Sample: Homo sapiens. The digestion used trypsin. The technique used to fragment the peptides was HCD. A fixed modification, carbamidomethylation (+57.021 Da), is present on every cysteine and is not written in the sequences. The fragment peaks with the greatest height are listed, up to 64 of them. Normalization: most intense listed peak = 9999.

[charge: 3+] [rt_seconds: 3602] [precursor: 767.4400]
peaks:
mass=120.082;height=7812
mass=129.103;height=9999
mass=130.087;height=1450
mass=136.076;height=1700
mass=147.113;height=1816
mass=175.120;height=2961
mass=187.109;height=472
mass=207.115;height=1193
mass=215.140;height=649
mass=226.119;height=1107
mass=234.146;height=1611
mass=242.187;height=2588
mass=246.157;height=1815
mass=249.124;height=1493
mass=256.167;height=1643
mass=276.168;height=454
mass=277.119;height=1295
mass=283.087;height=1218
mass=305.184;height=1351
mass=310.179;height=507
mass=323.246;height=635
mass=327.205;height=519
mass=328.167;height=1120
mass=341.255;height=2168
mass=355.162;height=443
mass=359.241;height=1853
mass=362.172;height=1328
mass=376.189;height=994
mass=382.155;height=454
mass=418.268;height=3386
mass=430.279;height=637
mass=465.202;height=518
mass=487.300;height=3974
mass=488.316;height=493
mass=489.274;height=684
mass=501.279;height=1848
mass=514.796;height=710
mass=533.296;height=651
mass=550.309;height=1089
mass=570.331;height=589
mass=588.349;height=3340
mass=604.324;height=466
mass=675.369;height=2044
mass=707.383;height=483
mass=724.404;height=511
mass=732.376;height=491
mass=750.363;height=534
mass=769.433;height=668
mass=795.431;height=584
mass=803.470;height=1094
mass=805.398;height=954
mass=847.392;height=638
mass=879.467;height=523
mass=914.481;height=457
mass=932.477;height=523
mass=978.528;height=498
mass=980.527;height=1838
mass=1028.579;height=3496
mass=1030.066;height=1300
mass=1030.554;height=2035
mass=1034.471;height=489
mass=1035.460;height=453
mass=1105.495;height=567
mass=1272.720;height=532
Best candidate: LKVFDLLKDEAPQKAADIASK
Estimated probability: 99%
Also possible: none
Mods: none; Share of listed intensity explained: 55%; Backbone bonds with an ion: 12 of 20; From protein: Probable bifunctional dTTP/UTP pyrophosphatase/methyltransferase protein (ASMTL, O95671); Position in protein: 307-327; Residues the ladder does not order: L1-K2, F4-E10, P12-Q13
Identified fragments:
mz,ion
147.113,y1
234.146,y2
305.184,y3
418.268,y4
533.296,y5
604.324,y6
675.369,y7
803.470,y8
1028.579,y10
514.796,y10²⁺
550.309,y11²⁺
980.527,y18²⁺
1030.066,y19²⁺
242.187,b2
341.255,b3
1272.720,b11
129.103,y1-H2O
130.087,y1-NH3
323.246,b3-H2O
226.119,int(PQ)
362.172,int(VFD)
376.189,int(FDL)
489.274,int(FDLL)
120.082,immonium F